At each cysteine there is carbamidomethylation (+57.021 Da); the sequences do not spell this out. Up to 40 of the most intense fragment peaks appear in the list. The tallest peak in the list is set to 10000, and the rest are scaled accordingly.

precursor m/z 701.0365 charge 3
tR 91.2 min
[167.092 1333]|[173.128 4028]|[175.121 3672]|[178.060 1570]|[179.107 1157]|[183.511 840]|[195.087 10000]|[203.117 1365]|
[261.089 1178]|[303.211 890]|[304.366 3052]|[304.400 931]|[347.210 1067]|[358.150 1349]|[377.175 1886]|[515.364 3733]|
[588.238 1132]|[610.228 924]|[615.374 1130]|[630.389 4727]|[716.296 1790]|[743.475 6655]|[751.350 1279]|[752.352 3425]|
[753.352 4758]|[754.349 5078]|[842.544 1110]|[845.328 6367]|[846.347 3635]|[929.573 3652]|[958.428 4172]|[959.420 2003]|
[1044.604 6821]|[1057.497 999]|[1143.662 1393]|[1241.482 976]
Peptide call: GHYTEGAELVDSVLDIVRK, 0.99
Mods: none
Chemical formula: C92H149N25O31
Intensity explained: 56%
Backbone bonds with an ion: 13 of 18
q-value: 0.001
Residues the ladder does not order: G1-H2, T4-E5, G6-A7, I16-V17, R18-K19
Matched peaks: 303.211: y2+ +RK, 515.364: y4+ +IV, 630.389: y5+ +D, 743.475: y6+ +L, 842.544: y7+ +V, 929.573: y8+ +S, 1044.604: y9+ +D, 1143.662: y10+ +V, 195.087: b2+ +GH, 358.150: b3+ +Y, 588.238: b5+ +TE, 716.296: b7+ +GA, 845.328: b8+ +E, 958.428: b9+ +L, 1057.497: b10+ +V, 167.092: a2+

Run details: The sample was sourced from Anopheles gambiae str. PEST. Conditions of this sample: material: female atrium (lower reproductive tract); treatment: mated to unlabelled male; time: 24 hours post-mating; extract: pellet (insoluble fraction). Enzyme: trypsin. Instrument: Q Exactive HF; fragmentation: HCD.